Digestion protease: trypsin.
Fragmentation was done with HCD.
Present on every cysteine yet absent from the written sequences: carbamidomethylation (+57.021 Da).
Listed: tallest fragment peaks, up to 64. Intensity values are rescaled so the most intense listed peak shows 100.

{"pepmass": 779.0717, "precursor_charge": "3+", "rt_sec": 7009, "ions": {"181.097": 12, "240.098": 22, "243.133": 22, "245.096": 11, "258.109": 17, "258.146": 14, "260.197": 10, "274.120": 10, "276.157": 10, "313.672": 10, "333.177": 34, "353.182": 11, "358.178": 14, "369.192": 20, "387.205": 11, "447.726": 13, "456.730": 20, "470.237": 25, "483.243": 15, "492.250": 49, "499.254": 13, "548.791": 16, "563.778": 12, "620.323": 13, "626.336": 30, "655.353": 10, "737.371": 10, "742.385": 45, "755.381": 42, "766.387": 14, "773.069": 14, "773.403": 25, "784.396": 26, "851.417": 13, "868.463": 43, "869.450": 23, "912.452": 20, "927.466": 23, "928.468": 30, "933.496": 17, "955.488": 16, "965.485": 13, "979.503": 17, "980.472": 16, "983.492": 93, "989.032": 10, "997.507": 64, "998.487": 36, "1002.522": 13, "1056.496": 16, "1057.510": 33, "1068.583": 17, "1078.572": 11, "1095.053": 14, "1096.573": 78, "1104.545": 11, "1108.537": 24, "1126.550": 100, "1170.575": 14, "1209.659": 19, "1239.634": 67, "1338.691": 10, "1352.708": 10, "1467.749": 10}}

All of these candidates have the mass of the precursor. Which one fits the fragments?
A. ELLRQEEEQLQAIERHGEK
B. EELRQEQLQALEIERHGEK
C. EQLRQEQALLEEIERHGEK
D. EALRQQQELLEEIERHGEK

EQLRQEQALLEEIERHGEK, choice C. How many b and y ions match? 12 for A, 14 for B, 28 for C and 24 for D.

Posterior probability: 0.99
Peak annotations: 276.157: y(2), 333.177: y(3), 470.237: y(4), 626.336: y(5), 313.672: y(5)(2+), 755.381: y(6), 868.463: y(7), 997.507: y(8), 499.254: y(8)(2+), 1126.550: y(9), 563.778: y(9)(2+), 1239.634: y(10), 620.323: y(10)(2+), 1352.708: y(11), 258.109: b(2), 655.353: b(5), 784.396: b(6), 912.452: b(7), 456.730: b(7)(2+), 983.492: b(8), 492.250: b(8)(2+), 1096.573: b(9), 548.791: b(9)(2+), 1209.659: b(10), 1338.691: b(11), 1467.749: b(12), 933.496: b(15)(2+), 1095.053: b(18)(2+), 258.146: y(2)-H2O, 737.371: y(6)-H2O, 369.192: y(6)-H2O(2+), 979.503: y(8)-H2O, 980.472: y(8)-NH3, 1108.537: y(9)-H2O, 240.098: b(2)-H2O, 353.182: b(3)-H2O, 766.387: b(6)-H2O, 447.726: b(7)-H2O(2+), 965.485: b(8)-H2O, 483.243: b(8)-H2O(2+), 1078.572: b(9)-H2O, 1068.583: a(9), 773.069: prec-H2O(3+), 773.403: prec-NH3(3+), 243.133: internal LE